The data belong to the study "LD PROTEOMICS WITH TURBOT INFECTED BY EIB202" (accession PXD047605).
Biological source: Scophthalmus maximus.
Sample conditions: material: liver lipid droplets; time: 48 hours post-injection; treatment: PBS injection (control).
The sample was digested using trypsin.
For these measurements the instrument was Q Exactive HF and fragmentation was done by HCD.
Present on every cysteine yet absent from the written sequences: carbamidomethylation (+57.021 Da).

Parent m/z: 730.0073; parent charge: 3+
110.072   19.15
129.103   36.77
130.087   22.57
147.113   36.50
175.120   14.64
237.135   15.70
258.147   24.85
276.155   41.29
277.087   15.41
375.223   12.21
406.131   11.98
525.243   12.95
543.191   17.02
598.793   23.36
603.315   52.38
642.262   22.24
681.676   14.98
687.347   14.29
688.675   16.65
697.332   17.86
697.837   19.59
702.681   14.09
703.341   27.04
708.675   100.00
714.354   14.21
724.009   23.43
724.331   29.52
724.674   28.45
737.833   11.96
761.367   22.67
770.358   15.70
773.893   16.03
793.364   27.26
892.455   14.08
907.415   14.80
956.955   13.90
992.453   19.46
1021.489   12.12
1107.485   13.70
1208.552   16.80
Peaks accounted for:
m/z 147.113: y1
m/z 276.155: y2
m/z 375.223: y3
m/z 603.315: y5
m/z 992.453: y8
m/z 1107.485: y9
m/z 1208.552: y10
m/z 773.893: y13^2+
m/z 277.087: b2
m/z 406.131: b3
m/z 543.191: b4
m/z 642.262: b5
m/z 770.358: b6
m/z 598.793: b10^2+
m/z 793.364: b13^2+
m/z 907.415: b15^2+
m/z 956.955: b16^2+
m/z 129.103: y1-H2O
m/z 130.087: y1-NH3
m/z 258.147: y2-H2O
m/z 714.354: y6-NH3
m/z 708.675: p-CH4SO^3+
m/z 724.009: p-H2O^3+
m/z 724.331: p-NH3^3+
m/z 237.135: internal HV
m/z 110.072: Imm-H
Top candidate: M[+15.9949]EEHVKPLTDNM[+15.9949]QPMVEK (prob. 99%)
Mods: oxidation on M1 and oxidation on M12
Formula: C91H150N24O32S3
Monoisotopic mass: 2187.0010 Da
Precursor mass error: -0.4 ppm
Matched intensity: 73%
Backbone bonds with an ion: 12 of 17
Protein: Putative type-4 ice-structuring protein-like (LOC118291851, A0A2U9CZM5)
Position in protein: 86-103
Residues whose order the peaks leave open: M1-E2, P7-L8, N11-Q13, P14-M15